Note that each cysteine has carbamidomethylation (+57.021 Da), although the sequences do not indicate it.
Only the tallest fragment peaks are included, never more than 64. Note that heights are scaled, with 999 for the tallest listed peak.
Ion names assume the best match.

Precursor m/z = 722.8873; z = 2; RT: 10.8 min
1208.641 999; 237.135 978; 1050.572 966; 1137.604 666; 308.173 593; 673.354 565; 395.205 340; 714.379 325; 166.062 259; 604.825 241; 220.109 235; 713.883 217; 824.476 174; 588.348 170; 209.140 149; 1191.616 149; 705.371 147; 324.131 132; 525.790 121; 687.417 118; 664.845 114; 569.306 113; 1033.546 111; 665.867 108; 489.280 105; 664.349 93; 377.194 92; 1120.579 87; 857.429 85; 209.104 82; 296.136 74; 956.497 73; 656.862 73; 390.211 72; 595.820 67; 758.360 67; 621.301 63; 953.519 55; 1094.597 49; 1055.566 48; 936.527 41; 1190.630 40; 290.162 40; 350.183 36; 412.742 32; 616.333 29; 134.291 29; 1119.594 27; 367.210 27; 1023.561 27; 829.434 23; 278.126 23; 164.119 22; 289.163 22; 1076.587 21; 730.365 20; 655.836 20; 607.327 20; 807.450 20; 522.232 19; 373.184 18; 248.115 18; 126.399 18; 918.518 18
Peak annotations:
mz,ion
209.104,int HA
209.140,a2
237.135,b2
278.126,int HAS-H2O
289.163,y2
290.162,b3-H2O
296.136,int HAS
308.173,b3
367.210,a4
373.184,y3-NH3
377.194,b4-H2O
390.211,y3
395.205,b4
412.742,y7++
489.280,y4
525.790,y9++
569.306,y10++
588.348,y5
595.820,y11-H2O++
604.825,y11++
621.301,b6
656.862,b12++
664.349,y12-H2O++
664.845,y12-NH3++
673.354,y12++
687.417,y6
713.883,precursor-H2O++
714.379,precursor-NH3++
730.365,a7
758.360,b7
807.450,y7-NH3
824.476,y7
829.434,a8
857.429,b8
953.519,y8
956.497,b9
1033.546,y9-NH3
1050.572,y9
1055.566,b10
1119.594,y10-H2O
1120.579,y10-NH3
1137.604,y10
1190.630,y11-H2O
1191.616,y11-NH3
1208.641,y11
Leading candidate: VHASPEHVVVTRN [high]
PTMs: none
Molecular formula: C62H101N21O19
Calculated monoisotopic mass: 1443.7583 Da
Explained intensity: 87%
Backbone bonds with an ion: 12 of 12
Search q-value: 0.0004

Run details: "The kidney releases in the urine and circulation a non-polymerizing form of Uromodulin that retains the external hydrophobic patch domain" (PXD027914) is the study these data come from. The sample was prepared from Homo sapiens. The sample: method: Orbitrap Fusion Lumos, chymotrypsin digest, EThcD. The proteins were cleaved with chymotrypsin. Fragmentation by HCD.